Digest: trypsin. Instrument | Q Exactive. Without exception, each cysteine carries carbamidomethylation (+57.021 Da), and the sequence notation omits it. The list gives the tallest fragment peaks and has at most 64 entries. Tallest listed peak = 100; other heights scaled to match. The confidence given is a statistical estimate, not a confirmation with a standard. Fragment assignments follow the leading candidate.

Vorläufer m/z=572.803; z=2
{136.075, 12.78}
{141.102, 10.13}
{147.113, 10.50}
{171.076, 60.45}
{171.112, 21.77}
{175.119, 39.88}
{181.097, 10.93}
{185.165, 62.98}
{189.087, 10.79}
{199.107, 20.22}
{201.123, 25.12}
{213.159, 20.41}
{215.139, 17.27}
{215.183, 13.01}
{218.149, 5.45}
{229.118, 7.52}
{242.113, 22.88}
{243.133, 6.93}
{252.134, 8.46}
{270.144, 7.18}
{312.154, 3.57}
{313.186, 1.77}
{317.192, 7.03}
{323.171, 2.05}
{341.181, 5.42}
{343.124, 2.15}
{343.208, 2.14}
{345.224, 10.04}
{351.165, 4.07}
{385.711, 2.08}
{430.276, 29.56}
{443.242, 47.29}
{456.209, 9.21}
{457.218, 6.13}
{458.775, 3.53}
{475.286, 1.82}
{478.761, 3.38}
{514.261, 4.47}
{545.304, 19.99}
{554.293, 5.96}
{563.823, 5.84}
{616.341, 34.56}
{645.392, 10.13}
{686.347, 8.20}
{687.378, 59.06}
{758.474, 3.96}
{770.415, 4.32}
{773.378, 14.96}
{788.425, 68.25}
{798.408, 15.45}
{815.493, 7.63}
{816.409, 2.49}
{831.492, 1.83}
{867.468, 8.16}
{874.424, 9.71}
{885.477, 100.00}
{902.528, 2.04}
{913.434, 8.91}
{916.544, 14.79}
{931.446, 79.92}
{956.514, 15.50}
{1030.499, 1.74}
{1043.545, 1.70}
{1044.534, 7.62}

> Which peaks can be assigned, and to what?
171.08 = b2-18, 171.11 = PT-28 internal, 175.12 = y1, 181.10 = PT-18 internal, 189.09 = b2, 199.11 = PT internal, 201.12 = DI-28 internal, 229.12 = DI internal, 242.11 = b3-18, 252.13 = APT-18 internal, 270.14 = APT internal, 317.19 = y3, 341.18 = APTA internal, 385.71 = y8-18^2, 430.28 = y4, 443.24 = y9^2, 456.21 = PTAAD internal, 478.76 = y10^2, 545.30 = y5, 616.34 = y6, 687.38 = y7, 770.42 = y8-18, 788.43 = y8, 867.47 = y9-18, 885.48 = y9, 956.51 = y10, 1043.55 = y11

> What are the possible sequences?
TSAPTAADIAAR, probability 99%

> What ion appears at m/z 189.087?
m/z 189.087: b2, the first 2 residues (TS), charge 1+.

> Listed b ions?
b2.